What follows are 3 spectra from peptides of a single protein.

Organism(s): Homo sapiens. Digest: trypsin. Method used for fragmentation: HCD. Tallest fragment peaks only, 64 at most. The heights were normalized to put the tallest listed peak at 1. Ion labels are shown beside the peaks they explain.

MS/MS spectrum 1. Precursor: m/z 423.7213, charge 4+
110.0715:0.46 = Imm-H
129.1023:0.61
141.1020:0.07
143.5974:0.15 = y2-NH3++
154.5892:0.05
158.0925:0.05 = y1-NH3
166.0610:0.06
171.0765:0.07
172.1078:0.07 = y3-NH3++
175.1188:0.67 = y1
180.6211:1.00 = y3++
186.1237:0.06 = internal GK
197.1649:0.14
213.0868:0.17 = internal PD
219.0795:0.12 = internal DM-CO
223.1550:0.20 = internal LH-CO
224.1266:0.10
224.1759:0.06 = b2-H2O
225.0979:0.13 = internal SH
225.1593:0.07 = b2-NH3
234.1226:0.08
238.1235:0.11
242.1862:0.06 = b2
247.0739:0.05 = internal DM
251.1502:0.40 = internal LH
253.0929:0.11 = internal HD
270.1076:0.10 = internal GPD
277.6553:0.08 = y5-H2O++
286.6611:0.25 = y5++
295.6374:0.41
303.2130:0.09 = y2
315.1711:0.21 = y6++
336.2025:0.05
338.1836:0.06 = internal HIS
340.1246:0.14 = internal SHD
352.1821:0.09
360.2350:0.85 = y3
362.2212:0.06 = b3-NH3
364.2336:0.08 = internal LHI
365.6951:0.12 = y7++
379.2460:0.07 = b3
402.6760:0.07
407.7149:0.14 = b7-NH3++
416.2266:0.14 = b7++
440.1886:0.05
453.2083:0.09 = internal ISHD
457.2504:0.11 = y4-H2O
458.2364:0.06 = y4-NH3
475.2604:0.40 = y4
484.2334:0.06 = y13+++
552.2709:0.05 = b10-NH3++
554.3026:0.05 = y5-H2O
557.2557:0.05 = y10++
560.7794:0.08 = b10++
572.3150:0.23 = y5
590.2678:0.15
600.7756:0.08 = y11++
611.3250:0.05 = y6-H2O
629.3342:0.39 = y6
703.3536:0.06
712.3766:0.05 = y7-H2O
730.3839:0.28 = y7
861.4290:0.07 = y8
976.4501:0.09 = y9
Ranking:
1. KLHISHDMTGPDGKR (confidence 99%)

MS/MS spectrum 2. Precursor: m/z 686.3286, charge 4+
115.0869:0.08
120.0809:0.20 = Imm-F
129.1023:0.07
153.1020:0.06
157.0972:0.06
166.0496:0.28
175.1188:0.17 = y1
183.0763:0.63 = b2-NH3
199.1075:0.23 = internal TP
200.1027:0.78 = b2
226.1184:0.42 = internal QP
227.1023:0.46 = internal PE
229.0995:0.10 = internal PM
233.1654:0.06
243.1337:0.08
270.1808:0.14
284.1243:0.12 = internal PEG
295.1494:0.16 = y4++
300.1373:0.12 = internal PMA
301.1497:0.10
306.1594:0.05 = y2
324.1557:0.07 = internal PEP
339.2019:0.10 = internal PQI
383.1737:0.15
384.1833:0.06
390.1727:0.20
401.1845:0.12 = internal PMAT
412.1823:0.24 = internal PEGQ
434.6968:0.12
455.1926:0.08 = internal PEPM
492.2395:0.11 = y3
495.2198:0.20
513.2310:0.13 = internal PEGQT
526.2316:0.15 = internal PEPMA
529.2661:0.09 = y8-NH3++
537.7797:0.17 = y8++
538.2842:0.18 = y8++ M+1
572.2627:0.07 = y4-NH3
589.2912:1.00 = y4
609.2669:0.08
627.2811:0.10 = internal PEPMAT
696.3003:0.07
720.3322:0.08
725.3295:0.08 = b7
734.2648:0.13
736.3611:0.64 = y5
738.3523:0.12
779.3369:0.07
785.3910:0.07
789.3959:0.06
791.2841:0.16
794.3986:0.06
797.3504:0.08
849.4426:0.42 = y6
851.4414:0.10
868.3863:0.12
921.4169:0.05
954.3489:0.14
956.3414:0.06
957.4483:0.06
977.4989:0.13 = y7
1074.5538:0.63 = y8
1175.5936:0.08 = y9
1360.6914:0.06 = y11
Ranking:
1. AQPEPMATSTAAPEGQTPQIFPWMR (confidence 99%)

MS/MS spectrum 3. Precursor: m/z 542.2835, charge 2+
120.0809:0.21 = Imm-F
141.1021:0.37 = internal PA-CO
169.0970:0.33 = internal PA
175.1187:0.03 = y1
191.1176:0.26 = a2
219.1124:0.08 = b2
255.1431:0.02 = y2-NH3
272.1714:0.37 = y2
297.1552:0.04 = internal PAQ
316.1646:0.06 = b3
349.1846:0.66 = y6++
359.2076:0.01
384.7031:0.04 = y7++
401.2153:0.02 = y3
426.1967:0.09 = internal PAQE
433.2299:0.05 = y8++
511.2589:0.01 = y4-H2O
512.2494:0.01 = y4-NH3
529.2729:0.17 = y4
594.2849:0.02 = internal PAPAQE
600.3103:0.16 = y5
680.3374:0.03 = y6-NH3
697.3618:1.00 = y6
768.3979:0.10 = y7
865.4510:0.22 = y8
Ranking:
1. AFPAPAQEPR (confidence 99%)

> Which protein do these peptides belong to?
Homeobox protein Hox-B5 (HOXB5, P09067).

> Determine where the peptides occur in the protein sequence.
AFPAPAQEPR (75-84), AQPEPMATSTAAPEGQTPQIFPWMR (157-181), KLHISHDMTGPDGKR (182-196).

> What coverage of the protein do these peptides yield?
50 of its 269 residues (19%).